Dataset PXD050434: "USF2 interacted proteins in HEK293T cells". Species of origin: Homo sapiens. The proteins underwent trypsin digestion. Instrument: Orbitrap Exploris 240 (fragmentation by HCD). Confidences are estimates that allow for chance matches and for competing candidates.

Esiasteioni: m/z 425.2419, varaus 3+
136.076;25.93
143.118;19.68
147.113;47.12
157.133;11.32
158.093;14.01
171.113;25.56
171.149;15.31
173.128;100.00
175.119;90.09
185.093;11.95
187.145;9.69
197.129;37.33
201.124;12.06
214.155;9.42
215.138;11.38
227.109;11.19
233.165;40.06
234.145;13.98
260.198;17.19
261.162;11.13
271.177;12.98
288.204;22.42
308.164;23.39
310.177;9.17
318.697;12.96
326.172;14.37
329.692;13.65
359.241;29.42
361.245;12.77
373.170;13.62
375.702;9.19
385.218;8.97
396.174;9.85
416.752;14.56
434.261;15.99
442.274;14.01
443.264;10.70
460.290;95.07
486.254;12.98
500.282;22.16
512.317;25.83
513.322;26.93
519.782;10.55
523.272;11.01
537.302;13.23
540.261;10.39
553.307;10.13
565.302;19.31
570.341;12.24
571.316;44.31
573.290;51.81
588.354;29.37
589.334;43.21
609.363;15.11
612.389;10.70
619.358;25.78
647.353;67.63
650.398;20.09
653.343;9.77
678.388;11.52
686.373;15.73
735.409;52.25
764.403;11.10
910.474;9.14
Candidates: {"SLKDELQTALR": "firm"}
Molecular formula: C54H96N16O19 | Monoisotopic mass: 1272.7038 Da | Precursor error: +0.1 ppm | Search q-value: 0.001 | Protein's organism: Homo sapiens | Neutral mass: 1272.704 Da
Interpreted peaks: {"158.093": "y1-NH3", "173.128": "a2", "175.119": "y1", "201.124": "b2", "271.177": "y2-NH3", "288.204": "y2", "359.241": "y3", "442.274": "y4-H2O", "443.264": "y4-NH3", "460.290": "y4", "486.254": "LKDE internal", "537.302": "y9++", "570.341": "y5-H2O", "571.316": "y5-NH3", "573.290": "b5", "588.354": "y5", "686.373": "b6"}